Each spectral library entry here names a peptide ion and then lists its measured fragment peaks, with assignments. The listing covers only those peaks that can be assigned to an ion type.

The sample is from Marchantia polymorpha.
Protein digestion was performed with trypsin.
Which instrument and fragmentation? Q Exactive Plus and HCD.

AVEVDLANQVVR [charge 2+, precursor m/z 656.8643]
{101.0711, 2} [Imm-Q]
{102.0548, 8} [Imm-E]
{143.1176, 94} [a2]
{171.1123, 97} [b2]
{175.1186, 20} [y1]
{201.1229, 21} [internal VE-CO]
{211.1075, 8} [internal VE-H2O]
{229.1178, 14} [internal VE]
{274.1862, 12} [y2]
{282.1436, 2} [b3-H2O]
{300.1545, 64} [b3]
{326.1341, 12} [internal EVD-H2O]
{328.1860, 3} [internal VEV]
{344.1446, 9} [internal EVD]
{371.2286, 4} [a4]
{373.2541, 7} [y3]
{399.2232, 8} [b4]
{400.2385, 2} [y7²⁺]
{457.2295, 3} [internal EVDL]
{501.3156, 8} [y4]
{514.2460, 7} [b5]
{598.3281, 3} [y5-NH3]
{615.3562, 40} [y5]
{686.3924, 67} [y6]
{799.4754, 40} [y7]
{897.4695, 4} [y8-NH3]
{914.5024, 100} [y8]
{1013.5709, 54} [y9]
{1124.5968, 8} [y10-H2O]
{1142.6135, 45} [y10]
Estimated confidence: 99%

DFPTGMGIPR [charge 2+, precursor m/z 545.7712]
{120.0808, 22} [Imm-F]
{143.1178, 4} [internal GI-CO]
{171.1120, 24} [internal GI]
{175.1182, 11} [y1]
{183.1488, 75} [internal IP-CO]
{199.1070, 27} [internal PT]
{211.1434, 36} [internal IP]
{235.1071, 80} [a2]
{238.1181, 5} [internal PTG-H2O]
{255.1451, 7} [y2-NH3]
{256.1277, 4} [internal PTG]
{263.1015, 11} [b2]
{272.1712, 19} [y2]
{359.1720, 4} [internal GMGI]
{405.7163, 4} [y8-H2O²⁺]
{414.7222, 100} [y8²⁺]
{442.2759, 21} [y4]
{573.3185, 13} [y5]
{630.3372, 66} [y6]
{713.3755, 5} [y7-H2O]
{731.3842, 58} [y7]
{810.4250, 6} [y8-H2O]
{828.4362, 68} [y8]
Estimated confidence: 99%